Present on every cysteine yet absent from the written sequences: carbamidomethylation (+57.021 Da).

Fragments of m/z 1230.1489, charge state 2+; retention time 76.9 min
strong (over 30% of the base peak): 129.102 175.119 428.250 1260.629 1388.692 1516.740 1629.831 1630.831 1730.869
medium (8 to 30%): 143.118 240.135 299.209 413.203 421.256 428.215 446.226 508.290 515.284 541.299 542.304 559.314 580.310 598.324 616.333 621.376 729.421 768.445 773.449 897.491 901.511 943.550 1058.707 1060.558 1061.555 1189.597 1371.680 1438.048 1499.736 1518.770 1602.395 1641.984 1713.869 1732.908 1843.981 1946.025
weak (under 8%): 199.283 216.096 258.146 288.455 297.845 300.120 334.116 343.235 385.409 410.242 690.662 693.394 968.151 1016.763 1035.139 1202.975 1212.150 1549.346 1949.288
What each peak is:
ion	m/z
y1+	175.119
y3+	421.256
y4+	508.290
y5+	621.376
y6+	768.445
y7+	897.491
y8+	1060.558
y9+	1189.597
y10+	1260.629
y11+	1388.692
y12+	1516.740
y13+	1629.831
y14+	1730.869
y15+	1843.981
b3+	299.209
b4+	428.250
b5+	515.284
b6+	616.333
b7+	729.421
b9+	943.550
y11-NH3+	1371.680
y12-NH3+	1499.736
y14-NH3+	1713.869
b4-H2O+	410.242
b6-H2O+	598.324
a2+	143.118
int. KE-H2O	240.135
int. KE	258.146
int. KEST	446.226
y8+ iso1	1061.555
y13+ iso1	1630.831
Proposed sequence: AVKESTITLQQAEYEFLSFVR
Estimated confidence: 0.99
Also possible: none close
Mods: none
Chemical formula: C112H175N27O35
Calculated mass: 2458.2744 Da
Precursor error: +3.6 ppm
Matched intensity: 65%
Backbone bonds with an ion: 17 of 20
From protein: Oligoribonuclease, mitochondrial (REXO2, Q9Y3B8)

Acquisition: Sample origin: Homo sapiens. Sample conditions: clinical group: histologically normal; time: fetal; material: ovary; extract: basic reversed-phase peptide fractionation; method: basic reversed-phase fractionation, LTQ Orbitrap Elite; fraction: 13. Digestion enzyme: trypsin. MS/MS fragmentation: HCD.